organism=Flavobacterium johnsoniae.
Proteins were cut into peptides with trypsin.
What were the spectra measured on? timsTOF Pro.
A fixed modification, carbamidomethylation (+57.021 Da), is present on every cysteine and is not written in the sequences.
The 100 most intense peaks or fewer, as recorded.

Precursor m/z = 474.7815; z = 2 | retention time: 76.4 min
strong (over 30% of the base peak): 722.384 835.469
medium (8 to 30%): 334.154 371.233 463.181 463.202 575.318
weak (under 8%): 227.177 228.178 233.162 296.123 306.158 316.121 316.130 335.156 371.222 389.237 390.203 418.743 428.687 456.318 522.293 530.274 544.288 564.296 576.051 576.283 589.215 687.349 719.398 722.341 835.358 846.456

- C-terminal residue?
  K (lysine).

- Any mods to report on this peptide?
  None to report.

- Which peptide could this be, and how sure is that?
  LLFWELK
Probability correct: 0.98
Lower-ranked matches: none

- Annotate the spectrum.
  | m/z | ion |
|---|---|
| 389.237 | y3 |
| 575.318 | y4 |
| 722.384 | y5 |
| 835.469 | y6 |
| 227.177 | b2 |
| 306.158 | int. FW-28 |
| 316.130 | int. WE |
| 334.154 | int. FW |
| 576.283 | int. LFWE |
| 335.156 | int. FW M+1 |

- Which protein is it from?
  Two-component system response regulator (BKM63_17800, A0A1J7C4V0), residues 160 to 166; the same sequence is also encoded elsewhere (other genes: 1).